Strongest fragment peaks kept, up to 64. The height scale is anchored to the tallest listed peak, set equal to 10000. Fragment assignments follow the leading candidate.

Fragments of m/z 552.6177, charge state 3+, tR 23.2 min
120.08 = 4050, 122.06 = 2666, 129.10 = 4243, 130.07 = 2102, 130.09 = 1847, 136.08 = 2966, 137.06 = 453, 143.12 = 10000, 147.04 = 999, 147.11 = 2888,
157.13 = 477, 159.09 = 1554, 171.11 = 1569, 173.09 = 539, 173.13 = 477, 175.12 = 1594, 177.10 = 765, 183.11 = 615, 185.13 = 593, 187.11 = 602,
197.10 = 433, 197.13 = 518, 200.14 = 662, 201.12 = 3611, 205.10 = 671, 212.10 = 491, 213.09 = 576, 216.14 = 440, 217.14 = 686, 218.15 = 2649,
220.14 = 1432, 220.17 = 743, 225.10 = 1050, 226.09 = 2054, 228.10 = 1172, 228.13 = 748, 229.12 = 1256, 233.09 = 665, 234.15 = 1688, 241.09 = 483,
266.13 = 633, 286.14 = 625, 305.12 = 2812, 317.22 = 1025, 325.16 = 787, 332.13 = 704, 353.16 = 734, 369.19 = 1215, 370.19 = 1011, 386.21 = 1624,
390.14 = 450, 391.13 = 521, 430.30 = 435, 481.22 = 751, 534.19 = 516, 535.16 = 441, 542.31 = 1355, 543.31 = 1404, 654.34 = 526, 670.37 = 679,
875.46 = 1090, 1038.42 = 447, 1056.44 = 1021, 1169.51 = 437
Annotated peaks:
* 147.11 = y1+
* 218.15 = y2+
* 317.22 = y3+
* 430.30 = y4+
* 171.11 = b2+
* 228.13 = b3+
* 129.10 = y1-H2O+
* 130.09 = y1-NH3+
* 201.12 = y2-NH3+
* 143.12 = a2+
* 200.14 = a3+
* 353.16 = internal-SHQ
* 159.09 = immonium W
Best hit: GLGASHQC(cam)GWTALVAK
Probability correct: 0.90
Modified residues: carbamidomethylation on C8
Formula: C72H114N22O21S
Calculated monoisotopic mass: 1654.8250 Da
Precursor error: +3.8 ppm
Matched intensity: 38%
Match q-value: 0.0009
Residues whose order the peaks leave open: G1-L2, A4-A12

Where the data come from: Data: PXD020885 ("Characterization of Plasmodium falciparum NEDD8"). Species sampled: Saccharomyces cerevisiae. Experimental condition: strain: BY4741; material: anti-HA immunoprecipitate of cell lysate; genotype: rub1 deletion expressing HA-tagged P. falciparum NEDD8; treatment: anti-HA immunoprecipitation; medium: YPD; extract: in-gel tryptic digest. The protease here was trypsin. MS/MS on Q Exactive HF, fragmentation by HCD.